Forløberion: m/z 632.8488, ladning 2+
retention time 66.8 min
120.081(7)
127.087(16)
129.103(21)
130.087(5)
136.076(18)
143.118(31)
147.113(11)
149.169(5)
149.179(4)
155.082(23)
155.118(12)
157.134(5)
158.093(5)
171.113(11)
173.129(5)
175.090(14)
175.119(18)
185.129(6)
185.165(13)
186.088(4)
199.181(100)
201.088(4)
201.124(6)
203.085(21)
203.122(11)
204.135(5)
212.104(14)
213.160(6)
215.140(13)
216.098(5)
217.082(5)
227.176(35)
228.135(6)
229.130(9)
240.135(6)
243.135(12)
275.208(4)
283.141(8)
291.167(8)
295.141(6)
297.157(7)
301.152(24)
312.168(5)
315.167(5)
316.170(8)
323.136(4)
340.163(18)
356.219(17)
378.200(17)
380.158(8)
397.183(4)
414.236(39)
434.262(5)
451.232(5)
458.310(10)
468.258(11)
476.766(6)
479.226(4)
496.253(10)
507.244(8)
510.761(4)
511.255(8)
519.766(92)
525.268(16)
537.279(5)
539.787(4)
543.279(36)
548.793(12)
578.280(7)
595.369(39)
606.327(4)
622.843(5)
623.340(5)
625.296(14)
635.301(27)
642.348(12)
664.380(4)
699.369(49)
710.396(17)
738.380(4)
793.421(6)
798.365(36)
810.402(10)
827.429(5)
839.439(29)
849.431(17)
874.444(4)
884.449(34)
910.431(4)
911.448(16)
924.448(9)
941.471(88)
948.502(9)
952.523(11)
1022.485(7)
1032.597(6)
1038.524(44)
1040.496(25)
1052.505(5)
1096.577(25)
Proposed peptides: {"LIPGGQGVEIN[Ammonia-loss]GK": "75%"}
Measured neutral mass: 1263.683 Da
Interpreted peaks: 127.087 internal-PG-CO, 129.103 y(1)-H2O, 130.087 y(1)-NH3, 147.113 y(1), 155.082 internal-PG, 158.093 internal-GQ-CO, 186.088 internal-GQ, 199.181 a(2), 204.135 y(2), 212.104 internal-PGG, 215.140 internal-EI-CO, 227.176 b(2), 243.135 internal-EI, 283.141 y(3)-H2O, 301.152 y(3), 340.163 internal-PGGQ, 397.183 internal-PGGQG, 414.236 y(4), 496.253 internal-PGGQGV, 510.761 y(11)-H2O²⁺, 511.255 y(11)-NH3²⁺, 519.766 y(11)²⁺, 525.268 y(5)-H2O, 543.279 y(5), 606.327 b(7)-NH3, 642.348 y(6), 699.369 y(7), 810.402 y(8)-NH3, 827.429 y(8), 884.449 y(9), 924.448 y(10)-NH3, 941.471 y(10), 1038.524 y(11)

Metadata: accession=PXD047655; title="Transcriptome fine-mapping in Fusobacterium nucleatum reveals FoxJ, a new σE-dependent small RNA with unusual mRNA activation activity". The sample analysed here came from Fusobacterium nucleatum subsp. nucleatum ATCC 23726. The sample: strain: ATCC 23726; material: cells; genome: NZ_CP028109.1. Digestion was done with trypsin. Spectra were recorded on Orbitrap Fusion using HCD fragmentation.